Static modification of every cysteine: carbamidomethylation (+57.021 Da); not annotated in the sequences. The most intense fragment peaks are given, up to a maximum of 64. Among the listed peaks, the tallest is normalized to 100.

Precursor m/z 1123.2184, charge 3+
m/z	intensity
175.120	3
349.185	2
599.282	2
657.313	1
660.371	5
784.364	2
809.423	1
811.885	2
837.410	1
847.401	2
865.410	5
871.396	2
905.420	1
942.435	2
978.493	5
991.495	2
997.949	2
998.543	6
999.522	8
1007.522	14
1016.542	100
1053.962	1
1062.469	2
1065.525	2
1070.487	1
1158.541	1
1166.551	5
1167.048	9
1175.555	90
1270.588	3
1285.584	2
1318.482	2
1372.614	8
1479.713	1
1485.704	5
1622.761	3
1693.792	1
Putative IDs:
1. QEIATYRRLLEGEDAHLSSQQASGQSYSSR | 99%
Molecular formula: C140H223N45O52 | Calculated mass: 3366.6189 Da | Precursor error: +4.3 ppm | Backbone bonds with an ion: 15 of 29 | Precursor neutral mass: 3366.633 Da
Ions assigned: 175.120 -> y1, 349.185 -> y3, 599.282 -> y5, 784.364 -> y7, 811.885 -> y15^2+, 847.401 -> y16^2+, 871.396 -> y8, 942.435 -> y9, 997.949 -> y19^2+, 1053.962 -> y20-NH3^2+, 1062.469 -> y20^2+, 1070.487 -> y10, 1166.551 -> y22-H2O^2+, 1167.048 -> y22-NH3^2+, 1175.555 -> y22^2+, 1285.584 -> y12, 1372.614 -> y13, 1485.704 -> y14, 1622.761 -> y15, 1693.792 -> y16

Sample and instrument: The sample originates from Homo sapiens. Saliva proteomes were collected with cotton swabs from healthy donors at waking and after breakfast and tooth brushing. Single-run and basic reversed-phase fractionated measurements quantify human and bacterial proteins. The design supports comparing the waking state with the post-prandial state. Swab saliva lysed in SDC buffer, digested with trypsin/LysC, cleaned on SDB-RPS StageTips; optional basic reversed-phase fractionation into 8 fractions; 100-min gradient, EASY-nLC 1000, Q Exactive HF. Fragmentation was carried out by HCD.